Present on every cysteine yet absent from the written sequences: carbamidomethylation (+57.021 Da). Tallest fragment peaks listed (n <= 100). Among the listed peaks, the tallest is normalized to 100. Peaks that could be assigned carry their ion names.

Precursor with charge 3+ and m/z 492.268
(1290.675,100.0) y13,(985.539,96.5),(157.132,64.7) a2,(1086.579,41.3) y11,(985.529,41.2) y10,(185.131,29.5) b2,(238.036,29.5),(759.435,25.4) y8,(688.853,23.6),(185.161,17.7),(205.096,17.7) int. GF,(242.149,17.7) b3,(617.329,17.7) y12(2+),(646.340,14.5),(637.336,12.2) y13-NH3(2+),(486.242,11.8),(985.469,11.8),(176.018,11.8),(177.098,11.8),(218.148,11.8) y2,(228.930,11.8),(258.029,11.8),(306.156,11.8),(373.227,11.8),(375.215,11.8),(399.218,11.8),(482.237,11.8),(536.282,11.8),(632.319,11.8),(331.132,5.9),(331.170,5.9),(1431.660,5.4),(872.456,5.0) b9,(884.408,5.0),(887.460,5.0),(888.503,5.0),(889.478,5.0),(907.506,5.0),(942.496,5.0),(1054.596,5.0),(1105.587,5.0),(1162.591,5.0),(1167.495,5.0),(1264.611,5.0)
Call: ALGFTPEGVADKAAK (very high)
Chemical formula: C66H107N17O21 | Monoisotopic mass: 1473.7827 Da | Matched intensity: 49% | Backbone bonds with an ion: 7 of 14 | Measured neutral mass: 1473.782 Da

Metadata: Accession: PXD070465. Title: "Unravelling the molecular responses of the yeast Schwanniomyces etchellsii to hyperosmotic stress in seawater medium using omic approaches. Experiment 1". Experimental condition: organism: Schwanniomyces etchellsii; strain: CECT 11406; material: yeast cells. Proteins were subjected to digestion with trypsin. Spectra from TripleTOF 6600+.